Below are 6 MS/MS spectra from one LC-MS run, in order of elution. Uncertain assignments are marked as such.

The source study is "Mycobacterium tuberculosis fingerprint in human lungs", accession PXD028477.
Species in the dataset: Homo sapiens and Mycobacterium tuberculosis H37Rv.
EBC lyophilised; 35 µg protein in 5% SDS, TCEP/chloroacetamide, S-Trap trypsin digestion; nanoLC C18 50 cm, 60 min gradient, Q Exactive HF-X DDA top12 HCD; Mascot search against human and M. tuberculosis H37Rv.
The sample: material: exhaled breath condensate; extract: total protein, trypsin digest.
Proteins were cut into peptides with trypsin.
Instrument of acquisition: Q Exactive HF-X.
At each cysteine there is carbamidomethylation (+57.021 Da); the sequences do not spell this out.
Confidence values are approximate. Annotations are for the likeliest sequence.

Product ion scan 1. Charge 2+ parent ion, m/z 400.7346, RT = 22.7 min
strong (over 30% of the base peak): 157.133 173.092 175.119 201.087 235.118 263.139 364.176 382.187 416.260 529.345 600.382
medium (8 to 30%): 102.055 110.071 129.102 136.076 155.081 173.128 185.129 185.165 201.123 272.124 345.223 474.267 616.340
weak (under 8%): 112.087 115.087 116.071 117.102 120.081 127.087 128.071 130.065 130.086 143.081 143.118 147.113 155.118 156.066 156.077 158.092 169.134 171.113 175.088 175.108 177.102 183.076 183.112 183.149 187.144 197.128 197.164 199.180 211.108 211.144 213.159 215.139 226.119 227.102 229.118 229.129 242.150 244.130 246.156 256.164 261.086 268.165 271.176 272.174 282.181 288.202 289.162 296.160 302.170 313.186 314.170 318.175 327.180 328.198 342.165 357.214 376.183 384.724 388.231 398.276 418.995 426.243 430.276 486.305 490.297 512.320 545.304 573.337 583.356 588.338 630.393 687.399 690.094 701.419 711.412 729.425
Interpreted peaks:
  175.119 y1 +R
  288.202 y2 +L
  345.223 y3 +G
  416.260 y4 +A
  529.345 y5 +I
  600.382 y6 +A
  729.425 y7 +E
  201.087 b2 +AE
  272.124 b3 +A
  158.092 y1-NH3
  271.176 y2-NH3
  328.198 y3-NH3
  512.320 y5-NH3
  583.356 y6-NH3
  711.412 y7-H2O
  183.076 b2-H2O
  173.092 a2
  244.130 a3
  143.118 int. GL-CO
  157.133 int. AI-CO
  171.113 int. GL
  185.129 int. AI
  242.150 int. IAG
  256.164 int. AIA
  296.160 int. EAI-H2O
  313.186 int. AIAG
  314.170 int. EAI
  102.055 imm. E
  112.087 imm. R-NH3
Possible peptides:
1) AEAIAGLR: high, 98%
PTMs: none; Precursor error: -0.7 ppm; Bond coverage: 7 of 7; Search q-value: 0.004; Neutral mass: 799.455 Da

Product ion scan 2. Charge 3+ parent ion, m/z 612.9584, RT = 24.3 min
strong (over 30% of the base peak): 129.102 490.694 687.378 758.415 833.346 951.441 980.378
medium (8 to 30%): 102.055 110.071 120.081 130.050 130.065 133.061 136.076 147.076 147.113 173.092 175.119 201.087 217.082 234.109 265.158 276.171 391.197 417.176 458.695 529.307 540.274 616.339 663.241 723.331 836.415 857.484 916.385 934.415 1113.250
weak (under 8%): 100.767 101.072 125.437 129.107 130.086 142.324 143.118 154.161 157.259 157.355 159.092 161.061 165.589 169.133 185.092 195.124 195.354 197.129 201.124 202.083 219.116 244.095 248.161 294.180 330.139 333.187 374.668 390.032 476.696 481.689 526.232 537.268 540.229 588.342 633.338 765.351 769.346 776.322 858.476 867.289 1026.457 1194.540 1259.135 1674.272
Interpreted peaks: nothing assigned
Possible peptides: no confident match
Neutral mass: 1835.853 Da
Part of the spectrum fits: FKDLGEENFK [z=2] - y1 147.113, b2 276.171, y2 294.180, b3 391.197, y4 537.268, y6 723.331, y7 836.415, y8 951.441

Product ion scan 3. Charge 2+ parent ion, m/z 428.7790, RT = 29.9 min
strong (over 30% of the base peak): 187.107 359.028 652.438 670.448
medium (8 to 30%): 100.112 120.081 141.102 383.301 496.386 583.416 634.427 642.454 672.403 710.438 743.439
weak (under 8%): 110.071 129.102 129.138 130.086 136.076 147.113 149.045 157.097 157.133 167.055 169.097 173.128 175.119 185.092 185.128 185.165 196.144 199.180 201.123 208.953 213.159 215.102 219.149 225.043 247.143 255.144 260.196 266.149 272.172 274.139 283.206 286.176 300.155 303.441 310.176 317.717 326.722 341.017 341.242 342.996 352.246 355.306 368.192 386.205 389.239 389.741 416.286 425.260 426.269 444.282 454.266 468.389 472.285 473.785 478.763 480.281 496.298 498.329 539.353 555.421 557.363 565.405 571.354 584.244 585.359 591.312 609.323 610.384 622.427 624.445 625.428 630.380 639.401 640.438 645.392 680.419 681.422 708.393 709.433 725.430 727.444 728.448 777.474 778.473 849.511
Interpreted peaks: nothing assigned
Possible peptides: unknown
Neutral mass: 855.543 Da

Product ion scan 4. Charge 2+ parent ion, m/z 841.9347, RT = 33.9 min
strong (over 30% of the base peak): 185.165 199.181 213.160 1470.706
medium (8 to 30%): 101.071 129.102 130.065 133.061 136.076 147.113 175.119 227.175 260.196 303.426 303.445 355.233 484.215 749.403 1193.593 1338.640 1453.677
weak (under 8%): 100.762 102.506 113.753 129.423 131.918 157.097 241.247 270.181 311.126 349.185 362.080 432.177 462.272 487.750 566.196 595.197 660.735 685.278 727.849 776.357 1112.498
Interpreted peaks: nothing assigned
Possible peptides: unassigned
Neutral mass: 1681.855 Da

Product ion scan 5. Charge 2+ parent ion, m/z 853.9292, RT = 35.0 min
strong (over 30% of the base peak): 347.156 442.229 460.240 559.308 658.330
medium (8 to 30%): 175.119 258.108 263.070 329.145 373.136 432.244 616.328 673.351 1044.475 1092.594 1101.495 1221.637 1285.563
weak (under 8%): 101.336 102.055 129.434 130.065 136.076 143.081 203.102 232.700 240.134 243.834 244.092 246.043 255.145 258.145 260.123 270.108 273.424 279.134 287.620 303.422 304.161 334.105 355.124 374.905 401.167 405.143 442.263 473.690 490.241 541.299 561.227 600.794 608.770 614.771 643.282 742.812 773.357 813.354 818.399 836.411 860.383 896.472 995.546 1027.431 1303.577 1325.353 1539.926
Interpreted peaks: nothing assigned
Possible peptides: no peptide assigned
Neutral mass: 1705.844 Da

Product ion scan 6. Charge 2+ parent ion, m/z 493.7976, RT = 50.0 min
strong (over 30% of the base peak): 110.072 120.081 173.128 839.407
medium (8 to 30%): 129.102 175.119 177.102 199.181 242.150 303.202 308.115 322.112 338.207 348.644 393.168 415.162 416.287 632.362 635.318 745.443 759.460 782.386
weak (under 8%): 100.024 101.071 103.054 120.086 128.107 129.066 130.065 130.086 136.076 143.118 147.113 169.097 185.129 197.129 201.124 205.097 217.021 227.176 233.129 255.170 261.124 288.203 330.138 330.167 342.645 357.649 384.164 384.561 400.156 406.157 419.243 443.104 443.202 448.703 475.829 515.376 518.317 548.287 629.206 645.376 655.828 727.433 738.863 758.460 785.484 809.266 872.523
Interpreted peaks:
  147.113 y1 +K
  303.202 y3 +GV
  416.287 y4 +L
  632.362 y6 +TD
  745.443 y7 +L
  129.066 b2 +AG
  242.150 b3 +L
  129.102 y1-H2O
  130.086 y1-NH3
  727.433 y7-H2O
  101.071 a2
Possible peptides:
1) AGLLTDLGVK: fairly high, 90%
PTMs: none; Precursor error: -0.2 ppm; Bond coverage: 6 of 9; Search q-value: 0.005; Neutral mass: 985.581 Da
Likely also present: FGFSEIMR [z=2] - y1 175.119, b2 205.097, y3 419.243, y4 548.287, y5 635.318, y6 782.386, y7 839.407